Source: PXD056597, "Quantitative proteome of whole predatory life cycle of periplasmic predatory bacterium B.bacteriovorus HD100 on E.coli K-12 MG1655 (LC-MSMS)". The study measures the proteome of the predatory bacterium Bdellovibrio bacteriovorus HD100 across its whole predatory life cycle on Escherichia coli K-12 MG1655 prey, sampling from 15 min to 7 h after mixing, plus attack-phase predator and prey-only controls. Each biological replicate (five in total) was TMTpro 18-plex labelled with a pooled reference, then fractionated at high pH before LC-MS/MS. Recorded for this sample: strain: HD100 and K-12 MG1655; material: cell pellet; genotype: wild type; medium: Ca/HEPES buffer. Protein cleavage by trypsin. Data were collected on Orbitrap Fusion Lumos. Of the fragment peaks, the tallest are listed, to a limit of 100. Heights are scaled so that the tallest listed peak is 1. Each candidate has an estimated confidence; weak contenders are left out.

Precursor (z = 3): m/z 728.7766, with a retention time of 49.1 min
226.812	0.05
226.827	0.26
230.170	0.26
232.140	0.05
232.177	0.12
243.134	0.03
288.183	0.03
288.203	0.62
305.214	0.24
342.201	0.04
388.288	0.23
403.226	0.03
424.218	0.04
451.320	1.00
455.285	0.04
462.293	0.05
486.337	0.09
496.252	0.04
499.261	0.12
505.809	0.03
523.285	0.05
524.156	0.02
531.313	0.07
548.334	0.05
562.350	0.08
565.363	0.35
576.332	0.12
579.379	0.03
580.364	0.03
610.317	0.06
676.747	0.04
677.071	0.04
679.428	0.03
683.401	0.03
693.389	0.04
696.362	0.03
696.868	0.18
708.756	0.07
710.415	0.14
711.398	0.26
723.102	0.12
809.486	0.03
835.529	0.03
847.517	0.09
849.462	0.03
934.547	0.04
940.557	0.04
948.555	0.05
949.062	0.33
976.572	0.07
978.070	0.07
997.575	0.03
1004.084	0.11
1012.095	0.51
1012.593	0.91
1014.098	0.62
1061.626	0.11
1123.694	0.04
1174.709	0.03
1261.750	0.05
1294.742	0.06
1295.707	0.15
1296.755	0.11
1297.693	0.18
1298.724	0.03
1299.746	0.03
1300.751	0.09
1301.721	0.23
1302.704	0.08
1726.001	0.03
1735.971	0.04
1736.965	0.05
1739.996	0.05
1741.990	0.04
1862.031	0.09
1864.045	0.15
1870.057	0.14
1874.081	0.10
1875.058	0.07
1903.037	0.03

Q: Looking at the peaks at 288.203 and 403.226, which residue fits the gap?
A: The step is 115.023; aspartate (D) has residue mass 115.027 and matches it.

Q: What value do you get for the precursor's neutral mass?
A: 2183.308 Da, i.e. (m/z − 1.00728) × 3.

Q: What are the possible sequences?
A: (+304.21)-GK(+304.21)ESLPEK(+304.21)DLR
Confidence in the match: high, 99%

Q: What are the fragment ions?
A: 288.203 y2, 305.214 whole tag, 403.226 y3, 462.293 b3^2, 505.809 b4^2, 531.313 y6^2, 562.350 b5^2, 723.102 p-NH3^3, 835.529 y4, 940.557 b9-NH3^2, 949.062 b9^2, 1061.626 y6, 1123.694 b5, 1174.709 y7, 1261.750 y8
Likely also present: (+304.21)-SMSPAVEK(+304.21) (2+), giving 451.320 y1, 523.285 b2, 580.364 y2, 610.317 b3, 679.428 y3, 847.517 y5, 934.547 y6